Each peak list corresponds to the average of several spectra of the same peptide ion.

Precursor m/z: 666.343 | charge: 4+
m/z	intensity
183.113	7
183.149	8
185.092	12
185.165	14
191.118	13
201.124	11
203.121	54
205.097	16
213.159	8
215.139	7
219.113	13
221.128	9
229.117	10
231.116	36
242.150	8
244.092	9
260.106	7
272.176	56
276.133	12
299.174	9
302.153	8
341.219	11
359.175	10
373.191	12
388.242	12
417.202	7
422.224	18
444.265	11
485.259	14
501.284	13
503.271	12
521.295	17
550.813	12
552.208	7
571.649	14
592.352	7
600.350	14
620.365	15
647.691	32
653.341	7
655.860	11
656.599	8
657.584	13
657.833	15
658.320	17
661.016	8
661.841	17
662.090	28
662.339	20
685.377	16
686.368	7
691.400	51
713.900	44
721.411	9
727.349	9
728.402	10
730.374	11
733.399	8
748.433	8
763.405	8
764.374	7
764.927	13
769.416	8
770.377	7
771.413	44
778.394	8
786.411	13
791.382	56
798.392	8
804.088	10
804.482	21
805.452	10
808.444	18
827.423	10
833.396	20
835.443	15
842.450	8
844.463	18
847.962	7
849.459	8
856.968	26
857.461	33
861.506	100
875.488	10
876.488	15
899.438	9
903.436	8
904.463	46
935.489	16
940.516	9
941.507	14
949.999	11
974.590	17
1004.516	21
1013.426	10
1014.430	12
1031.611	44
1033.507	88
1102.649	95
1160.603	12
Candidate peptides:
  LDYC(cam)LVGEPSSIEVVGDVVKN(deam)GRR | fairly high
PTMs: carbamidomethylation on C4 and deamidation on N21; Theoretical neutral mass: 2661.3432 Da; Share of listed intensity explained: 18%; Backbone bonds with an ion: 12 of 23; Source protein: Succinyl-diaminopimelate desuccinylase (dapE, P0AED7); Position in protein: 155-178
Annotated peaks: y(16)++ isotope = 857.461; prec-NH3++++ = 662.090; y(16)++ = 856.968; prec-NH3++++ isotope = 662.339; y(15)++ = 808.444; prec-H2O++++ = 661.841; y(4)-H2O = 485.259; y(11)++ = 600.350; y(16)+++ = 571.649; y(14)++ = 764.927; y(9)++ = 501.284; y(10)++ = 550.813; y(3) = 388.242; y(4) = 503.271; y(18)++ = 949.999; y(12)-H2O++ = 655.860; a(2) = 201.124; b(2) = 229.117; y(13)++ = 721.411; b(4) = 552.208; y(16)-H2O++ = 847.962; b(6) = 764.374

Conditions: Sample source (organism): Escherichia coli. The experiment used HCD for fragmentation.